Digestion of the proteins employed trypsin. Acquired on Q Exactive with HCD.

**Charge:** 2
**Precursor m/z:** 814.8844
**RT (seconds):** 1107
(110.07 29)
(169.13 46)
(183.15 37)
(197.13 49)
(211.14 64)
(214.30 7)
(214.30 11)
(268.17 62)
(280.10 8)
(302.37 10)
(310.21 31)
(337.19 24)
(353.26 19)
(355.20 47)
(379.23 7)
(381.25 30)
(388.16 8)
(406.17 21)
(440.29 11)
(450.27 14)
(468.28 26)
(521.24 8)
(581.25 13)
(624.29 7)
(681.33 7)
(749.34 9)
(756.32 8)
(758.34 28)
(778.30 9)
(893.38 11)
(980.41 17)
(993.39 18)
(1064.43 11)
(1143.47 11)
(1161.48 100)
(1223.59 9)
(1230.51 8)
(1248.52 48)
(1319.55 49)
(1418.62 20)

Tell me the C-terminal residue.
That is tyrosine (Y).

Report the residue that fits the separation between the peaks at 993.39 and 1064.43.
Gap 71.04: alanine (A), residue mass 71.04.

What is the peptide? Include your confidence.
* IPVASPASQNEEHSY (confidence 0.99)

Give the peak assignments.
110.07 is immonium H, 169.13 is int(PV-CO), 183.15 is a2, 197.13 is int(PV), 211.14 is b2, 268.17 is int(PVA), 310.21 is b3, 353.26 is a4, 355.20 is int(PVAS), 381.25 is b4, 388.16 is y3-H2O, 406.17 is y3, 440.29 is a5, 450.27 is b5-H2O, 468.28 is b5, 581.25 is y10++, 749.34 is y14-H2O++, 758.34 is y14++, 778.30 is y6, 993.39 is y8, 1064.43 is y9, 1143.47 is y10-H2O, 1161.48 is y10, 1223.59 is b12, 1230.51 is y11-H2O, 1248.52 is y11, 1319.55 is y12, 1418.62 is y13

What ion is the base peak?
m/z 1161.48, ion y10, the last 10 residues (PASQNEEHSY), charge 1+.

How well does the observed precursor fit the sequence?
m/z (calc) = 814.8812; error = +3.9 ppm.